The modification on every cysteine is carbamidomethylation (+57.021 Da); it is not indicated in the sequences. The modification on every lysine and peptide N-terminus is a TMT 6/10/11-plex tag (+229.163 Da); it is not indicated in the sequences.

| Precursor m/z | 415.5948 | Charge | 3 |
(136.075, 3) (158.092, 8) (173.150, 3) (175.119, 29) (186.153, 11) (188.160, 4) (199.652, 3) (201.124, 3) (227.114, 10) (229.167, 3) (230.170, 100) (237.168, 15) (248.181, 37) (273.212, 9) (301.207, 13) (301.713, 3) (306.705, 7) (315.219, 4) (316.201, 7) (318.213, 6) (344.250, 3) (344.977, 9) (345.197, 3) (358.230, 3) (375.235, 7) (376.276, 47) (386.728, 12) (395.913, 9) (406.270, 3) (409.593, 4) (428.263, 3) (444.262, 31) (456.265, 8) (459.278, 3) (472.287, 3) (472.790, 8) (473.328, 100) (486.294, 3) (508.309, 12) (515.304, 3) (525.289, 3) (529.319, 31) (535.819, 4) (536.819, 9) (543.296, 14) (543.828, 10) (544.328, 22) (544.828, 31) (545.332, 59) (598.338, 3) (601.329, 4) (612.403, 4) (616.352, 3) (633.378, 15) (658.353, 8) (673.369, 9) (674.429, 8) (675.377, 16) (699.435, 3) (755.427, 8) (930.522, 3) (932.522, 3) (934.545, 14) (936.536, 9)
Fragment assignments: 230.170: whole tag; 237.168: y2 2+; 273.212: a1; 301.207: b1; 376.276: y1; 386.728: b5 2+; 409.593: parent-H2O 3+; 472.790: y6 2+; 473.328: y2; 755.427: b5-NH3
Best match: ATVRDPK (leaning, 70%)
Neutral mass: 1243.763 Da

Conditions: Organism: Homo sapiens. Experimental condition: material: lung tissue; clinical group: never-smoker lung adenocarcinoma without EGFR or ALK alteration; extract: tryptic peptides, high-pH reversed-phase fraction, global proteome; fraction: 5. The protease here was trypsin. Recorded with HCD fragmentation (instrument: Q Exactive).